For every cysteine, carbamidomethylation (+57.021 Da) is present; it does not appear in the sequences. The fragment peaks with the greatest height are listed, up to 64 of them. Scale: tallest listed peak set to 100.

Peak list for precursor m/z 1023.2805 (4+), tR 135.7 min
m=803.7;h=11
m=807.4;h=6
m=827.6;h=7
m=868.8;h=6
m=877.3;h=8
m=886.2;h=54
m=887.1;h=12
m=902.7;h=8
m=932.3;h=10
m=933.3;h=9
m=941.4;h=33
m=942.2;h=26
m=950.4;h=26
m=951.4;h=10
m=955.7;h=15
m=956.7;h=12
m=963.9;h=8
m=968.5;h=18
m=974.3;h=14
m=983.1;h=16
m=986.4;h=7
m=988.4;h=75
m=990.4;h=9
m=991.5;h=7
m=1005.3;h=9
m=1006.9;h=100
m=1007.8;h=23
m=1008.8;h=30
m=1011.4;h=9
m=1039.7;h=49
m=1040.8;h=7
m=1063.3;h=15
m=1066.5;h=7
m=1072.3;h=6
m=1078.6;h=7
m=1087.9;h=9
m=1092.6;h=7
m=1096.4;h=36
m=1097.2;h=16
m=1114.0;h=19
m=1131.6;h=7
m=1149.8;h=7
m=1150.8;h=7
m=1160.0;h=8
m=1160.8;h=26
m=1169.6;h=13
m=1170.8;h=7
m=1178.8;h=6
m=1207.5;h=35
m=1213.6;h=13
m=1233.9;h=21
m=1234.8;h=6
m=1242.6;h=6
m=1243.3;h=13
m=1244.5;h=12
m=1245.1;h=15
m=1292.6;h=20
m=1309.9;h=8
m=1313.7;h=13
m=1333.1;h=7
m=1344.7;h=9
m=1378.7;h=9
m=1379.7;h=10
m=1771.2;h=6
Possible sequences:
  YGHILNEFFEQKVEETLIQ[Deamidated]PTFIYGHPTEISPLAK	0.45
  YGHILNEFFEQKVEETLIQPTFIYGHPTEISPLAK via the M+1 peak	0.40
Either deamidation, or the instrument picked a heavier isotope.
Precursor neutral mass: 4089.093 Da
Fragment assignments (top candidate):
m=803.7;h=11 "b13^2"
m=807.4;h=6 "?"
m=827.6;h=7 "b7"
m=868.8;h=6 "?"
m=877.3;h=8 "?"
m=886.2;h=54 "y16^2"
m=887.1;h=12 "?"
m=902.7;h=8 "?"
m=932.3;h=10 "?"
m=933.3;h=9 "?"
m=941.4;h=33 "?"
m=942.2;h=26 "?"
m=950.4;h=26 "y17^2"
m=951.4;h=10 "?"
m=955.7;h=15 "y9"
m=956.7;h=12 "y9 iso1"
m=963.9;h=8 "?"
m=968.5;h=18 "?"
m=974.3;h=14 "b8"
m=983.1;h=16 "b16^2"
m=986.4;h=7 "?"
m=988.4;h=75 "?"
m=990.4;h=9 "?"
m=991.5;h=7 "?"
m=1005.3;h=9 "?"
m=1006.9;h=100 "y18^2"
m=1007.8;h=23 "?"
m=1008.8;h=30 "?"
m=1011.4;h=9 "?"
m=1039.7;h=49 "b17^2 or y27^3"
m=1040.8;h=7 "?"
m=1063.3;h=15 "?"
m=1066.5;h=7 "?"
m=1072.3;h=6 "?"
m=1078.6;h=7 "?"
m=1087.9;h=9 "?"
m=1092.6;h=7 "y10"
m=1096.4;h=36 "b18^2"
m=1097.2;h=16 "?"
m=1114.0;h=19 "y20^2"
m=1131.6;h=7 "?"
m=1149.8;h=7 "y11"
m=1150.8;h=7 "?"
m=1160.0;h=8 "?"
m=1160.8;h=26 "b19^2"
m=1169.6;h=13 "y21-H2O^2 or y30^3"
m=1170.8;h=7 "?"
m=1178.8;h=6 "y21^2"
m=1207.5;h=35 "y31^3"
m=1213.6;h=13 "?"
m=1233.9;h=21 "?"
m=1234.8;h=6 "?"
m=1242.6;h=6 "?"
m=1243.3;h=13 "y22^2"
m=1244.5;h=12 "?"
m=1245.1;h=15 "y32^3"
m=1292.6;h=20 "y23^2"
m=1309.9;h=8 "?"
m=1313.7;h=13 "?"
m=1333.1;h=7 "b22^2"
m=1344.7;h=9 "?"
m=1378.7;h=9 "b11"
m=1379.7;h=10 "?"
m=1771.2;h=6 "y16"

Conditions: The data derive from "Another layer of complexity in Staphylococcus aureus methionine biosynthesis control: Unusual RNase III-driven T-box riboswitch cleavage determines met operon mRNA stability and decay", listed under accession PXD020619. The sample was sourced from Staphylococcus aureus subsp. aureus str. Newman. The sample: strain: Newman; material: cells; medium: chemically defined medium without methionine; treatment: methionine addition after methionine deprivation; dose: 10 mM methionine; time: 240 min after methionine addition; method: Orbitrap Elite, label-free. Proteolysis was carried out with trypsin. Ion dissociation was performed by CID. Low-resolution MS/MS; allow 0.5 m/z on fragment masses.